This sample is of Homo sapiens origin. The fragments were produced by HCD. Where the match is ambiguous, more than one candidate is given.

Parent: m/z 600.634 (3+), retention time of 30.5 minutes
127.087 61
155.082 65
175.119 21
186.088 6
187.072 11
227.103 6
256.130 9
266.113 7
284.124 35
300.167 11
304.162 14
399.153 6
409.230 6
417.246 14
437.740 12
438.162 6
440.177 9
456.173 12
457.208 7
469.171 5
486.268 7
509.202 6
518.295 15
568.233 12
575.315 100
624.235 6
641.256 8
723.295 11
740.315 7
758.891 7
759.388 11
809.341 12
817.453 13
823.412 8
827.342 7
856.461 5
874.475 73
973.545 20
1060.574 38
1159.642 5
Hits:
1. GPEGDANVSVGKGTLERN (very likely, 90%)
Elemental formula: C73H122N24O29
Theoretical neutral mass: 1798.8810 Da
Bond coverage: 8 of 17
Protein match: Sodium- and chloride-dependent glycine transporter 2 (SLC6A5, Q9Y345)
Position in protein: 127-144
Precursor neutral mass: 1798.880 Da
Order not fixed by the main ion series: G1-P2, G4-D5, A6-N7, K12-N18
Ion assignments: [(127.087, "a2"), (155.082, "b2"), (186.088, "int(AN)"), (187.072, "int(EG)"), (227.103, "int(PE)"), (256.130, "a3"), (266.113, "b3-H2O"), (284.124, "b3"), (399.153, "int(PEGD)"), (409.230, "y7(2+)"), (437.740, "y8(2+)"), (438.162, "b5-H2O"), (456.173, "b5"), (509.202, "b6-H2O"), (641.256, "b7"), (723.295, "b8-NH3"), (740.315, "b8"), (758.891, "y15(2+)"), (759.388, "y15(2+) iso1"), (809.341, "b9-H2O"), (817.453, "y7"), (823.412, "y16(2+)"), (856.461, "y8-H2O"), (874.475, "y8"), (973.545, "y9"), (1060.574, "y10"), (1159.642, "y11")]